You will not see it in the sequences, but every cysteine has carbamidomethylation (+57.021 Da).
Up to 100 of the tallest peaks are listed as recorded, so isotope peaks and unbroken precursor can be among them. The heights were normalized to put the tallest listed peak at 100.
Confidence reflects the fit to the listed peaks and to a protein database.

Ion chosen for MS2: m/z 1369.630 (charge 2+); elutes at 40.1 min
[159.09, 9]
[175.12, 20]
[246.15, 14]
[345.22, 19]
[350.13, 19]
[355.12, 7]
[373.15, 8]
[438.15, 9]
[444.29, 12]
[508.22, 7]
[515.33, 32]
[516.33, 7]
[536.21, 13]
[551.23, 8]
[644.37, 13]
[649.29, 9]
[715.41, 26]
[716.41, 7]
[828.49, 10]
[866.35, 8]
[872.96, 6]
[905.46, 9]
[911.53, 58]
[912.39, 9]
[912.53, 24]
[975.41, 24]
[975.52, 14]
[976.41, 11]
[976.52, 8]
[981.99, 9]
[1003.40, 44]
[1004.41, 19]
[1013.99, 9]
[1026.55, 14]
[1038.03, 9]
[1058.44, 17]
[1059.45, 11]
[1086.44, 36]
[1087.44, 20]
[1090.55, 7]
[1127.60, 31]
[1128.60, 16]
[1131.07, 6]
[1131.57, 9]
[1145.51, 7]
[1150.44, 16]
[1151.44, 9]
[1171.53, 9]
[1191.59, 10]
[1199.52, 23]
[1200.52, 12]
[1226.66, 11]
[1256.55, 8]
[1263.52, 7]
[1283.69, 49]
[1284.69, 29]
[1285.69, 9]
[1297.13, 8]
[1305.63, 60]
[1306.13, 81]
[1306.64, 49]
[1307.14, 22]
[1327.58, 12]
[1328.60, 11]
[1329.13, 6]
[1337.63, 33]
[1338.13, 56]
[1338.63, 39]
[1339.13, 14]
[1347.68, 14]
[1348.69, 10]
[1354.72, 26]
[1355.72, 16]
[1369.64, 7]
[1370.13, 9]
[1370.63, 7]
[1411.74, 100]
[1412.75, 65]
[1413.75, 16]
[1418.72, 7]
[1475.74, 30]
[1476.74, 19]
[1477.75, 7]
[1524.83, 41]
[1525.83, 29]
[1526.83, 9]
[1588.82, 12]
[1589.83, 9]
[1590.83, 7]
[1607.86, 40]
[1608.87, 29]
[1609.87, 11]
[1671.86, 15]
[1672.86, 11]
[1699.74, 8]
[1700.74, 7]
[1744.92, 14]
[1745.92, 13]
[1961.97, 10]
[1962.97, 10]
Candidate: YGEWLGCHM(ox)IGAGVTDM(ox)IAEAVVAR [99%]
PTMs: oxidation on M9 and oxidation on M17
Molecular formula: C118H184N32O37S3
Theoretical neutral mass: 2737.2662 Da
Share of listed intensity explained: 74%
From protein: Dihydrolipoyl dehydrogenase (Fjoh_4676, A5FAU2)
Order not fixed by the main ion series: Y1-E3, G6-C7, G13-V14
Fragment ions: 175.12 is y1 | 246.15 is y2 | 345.22 is y3 | 444.29 is y4 | 515.33 is y5 | 644.37 is y6 | 715.41 is y7 | 828.49 is y8 | 975.52 is y9 | 1090.55 is y10 | 1191.59 is y11 | 1347.68 is y13 | 1418.72 is y14 | 1475.74 is y15 | 1588.82 is y16 | 350.13 is b3 | 536.21 is b4 | 649.29 is b5 | 866.35 is b7 | 1003.40 is b8 | 1150.44 is b9 | 1263.52 is b10 | 911.53 is y9-CH4SO | 1026.55 is y10-CH4SO | 1127.60 is y11-CH4SO | 1226.66 is y12-CH4SO | 1283.69 is y13-CH4SO | 1354.72 is y14-CH4SO | 1411.74 is y15-CH4SO | 1524.83 is y16-CH4SO | 1671.86 is y17-CH4SO | 1086.44 is b9-CH4SO | 1199.52 is b10-CH4SO | 1256.55 is b11-CH4SO | 1327.58 is b12-CH4SO | 1699.74 is b16-CH4SO | 508.22 is a4 | 975.41 is a8 | 1337.63 is p-CH4SO++ | 1369.64 is p++ | 355.12 is int GCH | 373.15 is int GEW | 159.09 is Imm-W | 516.33 is y5 iso1 | 716.41 is y7 iso1 | 912.53 is y9-CH4SO iso1 | 976.41 is a8 iso1 | 976.52 is y9 iso1 | 1004.41 is b8 iso1 | 1087.44 is b9-CH4SO iso1 | 1128.60 is y11-CH4SO iso1 | 1151.44 is b9 iso1 | 1200.52 is b10-CH4SO iso1 | 1284.69 is y13-CH4SO iso1 | 1285.69 is y13-CH4SO iso2 | 1338.13 is p-CH4SO++ iso1 | 1338.63 is p-CH4SO++ iso2 | 1339.13 is p-CH4SO++ iso3 | 1348.69 is y13 iso1 | 1355.72 is y14-CH4SO iso1 | 1370.13 is p++ iso1 | 1370.63 is p++ iso2 | 1412.75 is y15-CH4SO iso1 | 1413.75 is y15-CH4SO iso2 | 1476.74 is y15 iso1 | 1477.75 is y15 iso2 | 1525.83 is y16-CH4SO iso1 | 1526.83 is y16-CH4SO iso2 | 1589.83 is y16 iso1 | 1590.83 is y16 iso2 | 1672.86 is y17-CH4SO iso1 | 1700.74 is b16-CH4SO iso1

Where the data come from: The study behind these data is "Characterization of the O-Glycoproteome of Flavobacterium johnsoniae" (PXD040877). Material from Flavobacterium johnsoniae UW101 was analysed. Experimental condition: strain: UW101; material: soluble fraction; extract: SDS-PAGE gel bands, trypsin digest. The proteins were cleaved with trypsin. Note that the instrument was Orbitrap Fusion Lumos.